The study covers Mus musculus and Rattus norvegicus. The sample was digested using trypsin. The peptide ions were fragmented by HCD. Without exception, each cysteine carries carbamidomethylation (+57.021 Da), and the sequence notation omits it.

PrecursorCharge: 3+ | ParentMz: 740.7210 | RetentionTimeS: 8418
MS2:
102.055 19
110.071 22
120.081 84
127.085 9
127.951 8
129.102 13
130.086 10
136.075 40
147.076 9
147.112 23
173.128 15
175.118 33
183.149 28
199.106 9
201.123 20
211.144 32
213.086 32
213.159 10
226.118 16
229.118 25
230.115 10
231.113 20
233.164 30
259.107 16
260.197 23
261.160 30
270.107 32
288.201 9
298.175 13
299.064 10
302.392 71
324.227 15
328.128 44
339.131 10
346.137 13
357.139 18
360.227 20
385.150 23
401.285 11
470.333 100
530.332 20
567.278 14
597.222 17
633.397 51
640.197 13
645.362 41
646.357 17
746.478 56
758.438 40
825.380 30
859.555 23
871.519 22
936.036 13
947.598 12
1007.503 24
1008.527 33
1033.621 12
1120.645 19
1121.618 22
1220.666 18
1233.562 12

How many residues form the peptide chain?
Length: 21 residues.

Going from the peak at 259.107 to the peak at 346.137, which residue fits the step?
The distance between the peaks is 87.030, which fits the residue mass of serine (S), 87.032.

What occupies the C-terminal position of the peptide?
K, lysine.

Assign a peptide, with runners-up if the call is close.
(pyro)-QFSGPDPLSSTSSSLLYPLIK
Assignment confidence: 99%

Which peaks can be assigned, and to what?
120.081: immonium F
129.102: y1-H2O
130.086: y1-NH3
136.075: immonium Y
147.112: y1
173.128: LS-CO internal
183.149: PL-CO internal
201.123: LS internal
211.144: PL internal
213.086: PD internal
231.113: a2
259.107: b2
260.197: y2
270.107: GPD internal
298.175: PLS internal
324.227: PLI internal
328.128: b3-H2O
346.137: b3
357.139: SGPD internal
385.150: b4-H2O
470.333: y4
597.222: b6-H2O
633.397: y5
646.357: y12-NH3++
746.478: y6
825.380: b8
859.555: y7
1033.621: y9
1120.645: y10

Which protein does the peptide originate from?
Bone morphogenetic protein receptor type-2 (Bmpr2, O35607, Mus musculus), residues 692 to 712 (not unique: other genes encoding it, 1).

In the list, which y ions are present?
y1, y2, y4, y5, y6, y7, y9 and y10.

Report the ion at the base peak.
The ion y4 accounts for m/z 470.333: the last 4 residues (PLIK), charge 1+.